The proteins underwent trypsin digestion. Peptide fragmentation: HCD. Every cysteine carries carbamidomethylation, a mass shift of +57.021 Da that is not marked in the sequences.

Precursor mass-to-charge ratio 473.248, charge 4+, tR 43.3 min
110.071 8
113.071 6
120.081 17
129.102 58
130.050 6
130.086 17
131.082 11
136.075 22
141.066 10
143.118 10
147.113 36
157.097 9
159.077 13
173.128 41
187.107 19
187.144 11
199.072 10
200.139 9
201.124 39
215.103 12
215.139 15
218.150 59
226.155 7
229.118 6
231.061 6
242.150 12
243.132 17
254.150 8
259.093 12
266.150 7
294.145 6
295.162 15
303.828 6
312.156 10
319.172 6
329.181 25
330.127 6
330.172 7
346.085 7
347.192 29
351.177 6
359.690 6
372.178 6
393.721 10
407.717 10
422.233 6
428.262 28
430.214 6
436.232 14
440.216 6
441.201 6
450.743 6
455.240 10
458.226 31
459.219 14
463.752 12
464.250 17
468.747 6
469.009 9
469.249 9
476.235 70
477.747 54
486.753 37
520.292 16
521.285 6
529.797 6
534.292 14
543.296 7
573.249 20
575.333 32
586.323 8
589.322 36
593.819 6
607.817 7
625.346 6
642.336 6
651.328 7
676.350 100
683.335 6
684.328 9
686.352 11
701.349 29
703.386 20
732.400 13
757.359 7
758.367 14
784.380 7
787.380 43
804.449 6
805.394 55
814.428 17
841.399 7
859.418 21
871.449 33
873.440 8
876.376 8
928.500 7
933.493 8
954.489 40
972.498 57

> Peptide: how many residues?
Length: 17 residues.

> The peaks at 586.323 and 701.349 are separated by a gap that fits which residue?
Observed 115.026, residue mass 115.027, matched to aspartate (D).

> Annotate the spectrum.
y1	147.113
y2	218.150
y3	347.192
y4	476.235
y5	589.322
y5^2+	295.162
y6	676.350
y7	805.394
b2^2+	129.102
b5	586.323
b6	701.349
b6^2+	351.177
b7	814.428
b7^2+	407.717
b8	871.449
b8^2+	436.232
b9	972.498
b9^2+	486.753
b10^2+	543.296
b11^2+	607.817
b12^2+	651.328
y1-NH3	130.086
y2-H2O	200.139
y2-NH3	201.124
y3-H2O	329.181
y4-H2O	458.226
y7-H2O	787.380
b6-H2O	683.335
b9-H2O	954.489
b9-H2O^2+	477.747
b10-H2O^2+	534.292
parent-H2O^4+	468.747
internal GT-CO	131.082
internal GT-H2O	141.066
internal GT	159.077
internal VD-CO	187.107
internal TI-CO	187.144
internal VD	215.103
internal TI	215.139
internal DL	229.118
internal DD	231.061
internal IE	243.132
internal EE	259.093
internal VDD	330.127
internal DDD	346.085
internal LEE	372.178

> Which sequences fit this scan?
  KKVDDDLGTIESLEEAK - 99%

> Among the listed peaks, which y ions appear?
y1, y2, y3, y4, y5, y6 and y7.

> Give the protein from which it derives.
Myosin-10 (MYH10, P35580, Homo sapiens), residues 1378 to 1394; number of other genes with the same peptide: 1.

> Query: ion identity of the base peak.
The peak at m/z 676.350 is assigned to y6, which represents the last 6 residues (SLEEAK), charge 1+.